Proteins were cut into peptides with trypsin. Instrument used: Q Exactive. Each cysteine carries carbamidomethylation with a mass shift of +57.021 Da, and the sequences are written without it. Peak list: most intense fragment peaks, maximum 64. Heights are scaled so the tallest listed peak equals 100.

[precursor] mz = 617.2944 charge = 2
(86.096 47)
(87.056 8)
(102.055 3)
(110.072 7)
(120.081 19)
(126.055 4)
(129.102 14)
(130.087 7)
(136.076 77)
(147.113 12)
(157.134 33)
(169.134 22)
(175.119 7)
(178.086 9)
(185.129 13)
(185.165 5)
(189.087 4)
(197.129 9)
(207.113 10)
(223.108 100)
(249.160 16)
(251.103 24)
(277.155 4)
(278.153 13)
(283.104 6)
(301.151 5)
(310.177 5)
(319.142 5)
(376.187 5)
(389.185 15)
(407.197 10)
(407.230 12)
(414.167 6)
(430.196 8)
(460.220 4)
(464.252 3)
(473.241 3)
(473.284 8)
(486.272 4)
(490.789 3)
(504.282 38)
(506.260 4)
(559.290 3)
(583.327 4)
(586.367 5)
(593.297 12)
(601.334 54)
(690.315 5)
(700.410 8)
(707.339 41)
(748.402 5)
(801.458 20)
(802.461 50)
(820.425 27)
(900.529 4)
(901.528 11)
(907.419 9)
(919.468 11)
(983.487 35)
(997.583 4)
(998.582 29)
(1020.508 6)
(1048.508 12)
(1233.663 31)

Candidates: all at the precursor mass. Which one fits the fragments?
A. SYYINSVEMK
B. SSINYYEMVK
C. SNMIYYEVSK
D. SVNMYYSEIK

Selected: A, SYYINSVEMK. Matched b and y ions: 10 for A, 2 for B, 1 for C and 2 for D.

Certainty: 0.99
Interpreted peaks:
- imm L/I, 86.096
- imm N, 87.056
- imm E, 102.055
- y(1)-H2O, 129.102
- y(1)-NH3, 130.087
- imm Y, 136.076
- y(1), 147.113
- a(2), 223.108
- int. YI-CO, 249.160
- b(2), 251.103
- int. YI, 277.155
- y(2), 278.153
- int. NSV, 301.151
- y(3)-H2O, 389.185
- y(3), 407.197
- b(3), 414.167
- int. NSVE, 430.196
- y(4), 506.260
- y(5), 593.297
- y(6)-NH3, 690.315
- y(6), 707.339
- y(7), 820.425
- y(8), 983.487
Likely co-fragmented peptide: ALEGNFPPPYK [z=2] - b(2) 185.129, y(2) 310.177, y(3) 407.230, y(4) 504.282, y(5) 601.334, y(6) 748.402, y(8) 919.468, y(9) 1048.508